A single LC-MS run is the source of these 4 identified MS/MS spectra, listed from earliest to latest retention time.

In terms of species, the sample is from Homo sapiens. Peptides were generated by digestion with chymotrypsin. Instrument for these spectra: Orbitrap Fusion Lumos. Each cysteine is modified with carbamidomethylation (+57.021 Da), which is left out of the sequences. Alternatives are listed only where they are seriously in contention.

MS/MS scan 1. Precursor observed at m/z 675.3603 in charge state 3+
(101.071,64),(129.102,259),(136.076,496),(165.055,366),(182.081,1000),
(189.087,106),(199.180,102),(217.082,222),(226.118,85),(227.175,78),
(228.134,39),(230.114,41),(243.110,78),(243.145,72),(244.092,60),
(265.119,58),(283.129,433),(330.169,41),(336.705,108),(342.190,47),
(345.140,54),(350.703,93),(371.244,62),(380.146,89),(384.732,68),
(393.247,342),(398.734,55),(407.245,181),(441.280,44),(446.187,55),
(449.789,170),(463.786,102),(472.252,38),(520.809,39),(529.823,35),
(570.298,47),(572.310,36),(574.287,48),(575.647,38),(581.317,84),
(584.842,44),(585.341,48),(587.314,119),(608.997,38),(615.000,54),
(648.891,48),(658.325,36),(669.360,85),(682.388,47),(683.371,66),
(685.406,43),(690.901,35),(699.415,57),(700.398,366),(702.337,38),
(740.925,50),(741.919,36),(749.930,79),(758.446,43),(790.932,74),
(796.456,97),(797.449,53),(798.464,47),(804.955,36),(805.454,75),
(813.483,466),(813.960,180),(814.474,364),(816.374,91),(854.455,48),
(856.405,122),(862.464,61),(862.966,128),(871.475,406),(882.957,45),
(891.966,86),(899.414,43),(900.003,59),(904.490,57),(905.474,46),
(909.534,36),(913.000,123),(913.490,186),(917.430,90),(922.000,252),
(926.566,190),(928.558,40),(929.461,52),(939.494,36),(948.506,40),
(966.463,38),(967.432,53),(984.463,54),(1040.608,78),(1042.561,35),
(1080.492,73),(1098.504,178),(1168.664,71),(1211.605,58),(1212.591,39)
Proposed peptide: KNKSEILLNQKTTQDTY
Confidence in the match: 99%
Modified residues: none | Molecular formula: C87H146N24O31 | Error: +0.2 ppm | Order not shown by the fragments: K1-N2, K3-E5
Ions assigned: [(182.081, "y1"), (136.076, "imm(Y)"), (813.483, "b7"), (283.129, "y2"), (871.475, "b15²⁺"), (700.398, "b6"), (922.000, "b16²⁺"), (217.082, "int SE"), (926.566, "b8"), (913.490, "b16-NH3²⁺"), (407.245, "b7²⁺"), (813.960, "b14²⁺"), (1098.504, "y9"), (862.966, "b15-NH3²⁺"), (913.000, "b16-H2O²⁺"), (856.405, "y7"), (587.314, "b5"), (189.087, "int SE-CO"), (199.180, "int IL-CO"), (463.786, "b8²⁺"), (796.456, "b7-NH3"), (350.703, "b6²⁺"), (380.146, "y3-H2O"), (226.118, "b2-NH3"), (669.360, "prec-H2O³⁺"), (749.930, "b13²⁺"), (227.175, "int IL"), (243.110, "int NQ"), (1040.608, "b9"), (805.454, "b14-NH3²⁺"), (1080.492, "y9-H2O"), (243.145, "b2"), (1168.664, "b10"), (683.371, "b6-NH3"), (101.071, "imm(Q)"), (862.464, "b15-H2O²⁺"), (244.092, "int QD"), (265.119, "y2-H2O"), (699.415, "b12²⁺"), (398.734, "b7-NH3²⁺"), (446.187, "int TTQD"), (984.463, "y8"), (345.140, "int TQD"), (967.432, "y8-NH3"), (740.925, "b13-H2O²⁺"), (585.341, "b10²⁺ iso1"), (648.891, "b11²⁺"), (682.388, "b6-H2O"), (342.190, "b6-NH3²⁺"), (882.957, "y15-NH3²⁺"), (584.842, "b10²⁺"), (230.114, "int TQ"), (228.134, "int LN"), (520.809, "b9²⁺"), (472.252, "int NQKT"), (804.955, "b14-H2O²⁺"), (909.534, "b8-NH3"), (690.901, "b12-NH3²⁺")]

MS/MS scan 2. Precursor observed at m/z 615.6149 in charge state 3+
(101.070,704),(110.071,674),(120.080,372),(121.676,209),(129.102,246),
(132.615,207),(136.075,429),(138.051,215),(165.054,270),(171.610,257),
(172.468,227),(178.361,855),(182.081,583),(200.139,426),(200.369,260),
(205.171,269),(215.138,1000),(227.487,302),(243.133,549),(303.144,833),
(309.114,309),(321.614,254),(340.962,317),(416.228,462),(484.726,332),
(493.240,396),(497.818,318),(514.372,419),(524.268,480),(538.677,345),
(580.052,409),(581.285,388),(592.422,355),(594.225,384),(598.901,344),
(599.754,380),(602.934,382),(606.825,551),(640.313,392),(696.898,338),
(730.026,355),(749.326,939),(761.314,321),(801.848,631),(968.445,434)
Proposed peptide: LEM[Oxidation]IHEAQQAM[Oxidation]DIHF
Confidence in the match: 90%
Modified residues: oxidation on M3 and oxidation on M11 | Molecular formula: C79H121N21O26S2 | Error: -0.2 ppm | Order not shown by the fragments: L1-E2, M3-H5, E6-Q8, A10-D12, H14-F15
Ions assigned: [(215.138, "a2"), (749.326, "y6"), (303.144, "y2"), (101.070, "imm(Q)"), (110.071, "imm(H)"), (801.848, "y13²⁺"), (243.133, "b2"), (416.228, "y3"), (968.445, "b8"), (640.313, "b5"), (120.080, "imm(F)"), (484.726, "b8²⁺")]

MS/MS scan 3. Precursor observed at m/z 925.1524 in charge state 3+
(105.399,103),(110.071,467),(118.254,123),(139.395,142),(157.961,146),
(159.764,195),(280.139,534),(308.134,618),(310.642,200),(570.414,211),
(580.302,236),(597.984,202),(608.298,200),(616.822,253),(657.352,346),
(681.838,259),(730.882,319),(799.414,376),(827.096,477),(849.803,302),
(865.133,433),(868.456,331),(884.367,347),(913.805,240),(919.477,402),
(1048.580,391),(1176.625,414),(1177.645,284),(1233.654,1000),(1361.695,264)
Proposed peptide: [Acetyl]-AGHPKERVVTDEVHQNQILRELY
Confidence in the match: 90%
Modified residues: acetylation on the N-terminus | Molecular formula: C121H193N37O38 | Error: +1.7 ppm | Order not shown by the fragments: A1-G2, P4-D11, N16-L19, R20-Y23
Ions assigned: [(1233.654, "y20²⁺"), (308.134, "b3"), (280.139, "a3"), (110.071, "imm(H)"), (1176.625, "y9"), (919.477, "prec-NH3³⁺"), (1048.580, "y8"), (799.414, "b14²⁺"), (657.352, "y10²⁺"), (868.456, "y21³⁺"), (730.882, "b13²⁺"), (1361.695, "b12"), (616.822, "b11²⁺"), (580.302, "y4"), (608.298, "b11-NH3²⁺")]

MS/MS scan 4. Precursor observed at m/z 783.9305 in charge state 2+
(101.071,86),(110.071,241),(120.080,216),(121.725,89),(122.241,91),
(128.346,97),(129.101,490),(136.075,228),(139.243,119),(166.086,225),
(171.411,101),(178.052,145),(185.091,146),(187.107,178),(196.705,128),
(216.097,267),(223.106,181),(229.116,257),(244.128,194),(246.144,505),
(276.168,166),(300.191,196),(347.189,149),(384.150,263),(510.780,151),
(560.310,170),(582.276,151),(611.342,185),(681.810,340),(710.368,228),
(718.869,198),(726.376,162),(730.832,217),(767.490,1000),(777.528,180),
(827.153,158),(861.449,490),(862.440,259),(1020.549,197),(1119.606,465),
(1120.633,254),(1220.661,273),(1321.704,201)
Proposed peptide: KFKGPFTDVVTTNL
Confidence in the match: 90%
Modified residues: none | Molecular formula: C73H115N17O21 | Error: +0.7 ppm | Order not shown by the fragments: K1-F2, K3-F6, T7-V9, N13-L14
Ions assigned: [(246.144, "y2"), (1119.606, "b10"), (1220.661, "b11"), (862.440, "y8"), (229.116, "y2-NH3"), (120.080, "imm(F)"), (1321.704, "b12"), (1020.549, "b9"), (300.191, "int VVT"), (560.310, "b10²⁺"), (276.168, "b2"), (510.780, "b9²⁺"), (347.189, "y3")]